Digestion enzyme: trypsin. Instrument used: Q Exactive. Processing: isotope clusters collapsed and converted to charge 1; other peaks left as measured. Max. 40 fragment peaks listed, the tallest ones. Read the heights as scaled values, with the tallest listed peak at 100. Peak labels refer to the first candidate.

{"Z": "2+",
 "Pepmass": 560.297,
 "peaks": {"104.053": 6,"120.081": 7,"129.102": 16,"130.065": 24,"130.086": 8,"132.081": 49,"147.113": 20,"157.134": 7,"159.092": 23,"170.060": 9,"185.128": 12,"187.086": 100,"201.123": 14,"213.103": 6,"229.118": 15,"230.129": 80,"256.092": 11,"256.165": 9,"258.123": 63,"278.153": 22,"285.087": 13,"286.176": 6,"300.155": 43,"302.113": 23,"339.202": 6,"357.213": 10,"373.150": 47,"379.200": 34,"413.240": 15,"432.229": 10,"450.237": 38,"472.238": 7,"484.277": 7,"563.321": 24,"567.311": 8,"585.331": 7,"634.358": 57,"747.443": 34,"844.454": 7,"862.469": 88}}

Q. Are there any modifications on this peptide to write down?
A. The answer is no.

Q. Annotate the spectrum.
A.
- y1, 147.113
- y2, 278.153
- y3, 379.200
- y4, 450.237
- y5, 563.321
- y6, 634.358
- y7, 747.443
- y8, 862.469
- b2, 258.123
- b3, 373.150
- y1-H2O, 129.102
- y1-NH3, 130.086
- y4-H2O, 432.229
- y8-H2O, 844.454
- a2, 230.129
- IA-CO internal, 157.134
- IA internal, 185.128
- DI-CO internal, 201.123
- DI internal, 229.118
- AIA internal, 256.165
- IAT internal, 286.176
- DIA internal, 300.155
- WD internal, 302.113
- AIAT internal, 357.213
- DIAI internal, 413.240
- immonium M, 104.053
- immonium W, 159.092

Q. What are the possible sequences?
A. AWDIAIATMK (prob. 99%)

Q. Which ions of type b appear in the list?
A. b2 and b3.

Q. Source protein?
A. Peptidyl-prolyl cis-trans isomerase FKBP4 (FKBP4, Q02790), residues 89 to 98.

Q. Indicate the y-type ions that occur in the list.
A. y1, y2, y3, y4, y5, y6, y7 and y8.